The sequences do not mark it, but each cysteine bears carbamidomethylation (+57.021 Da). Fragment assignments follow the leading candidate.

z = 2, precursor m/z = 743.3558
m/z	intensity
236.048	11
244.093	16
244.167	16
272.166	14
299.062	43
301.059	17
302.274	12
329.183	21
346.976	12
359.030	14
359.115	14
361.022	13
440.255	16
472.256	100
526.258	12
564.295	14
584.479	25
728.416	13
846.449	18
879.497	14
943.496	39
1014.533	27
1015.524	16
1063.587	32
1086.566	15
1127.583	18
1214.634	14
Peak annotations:
mz,ion
846.449,y6+
943.496,y7+ +P
472.256,y7++
1127.583,y9+ +PS
564.295,y9++
244.093,b3+ +DAG
359.115,b4+ +D
879.497,y7-CH4SO+
440.255,y7-CH4SO++
1063.587,y9-CH4SO+
Possible sequences:
- DAGDPSPPNK(lac)M(ox)LR: low

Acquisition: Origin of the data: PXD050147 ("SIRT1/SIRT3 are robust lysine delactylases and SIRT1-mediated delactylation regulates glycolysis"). The sample under study is from Homo sapiens. Sample details: strain: HepG2; material: cells; health: hepatoblastoma; genotype: wild type; extract: lysine lactylation peptide enrichment (pan anti-Kla). Protein digestion was performed with trypsin. Instrument: Q Exactive HF (fragmentation by HCD).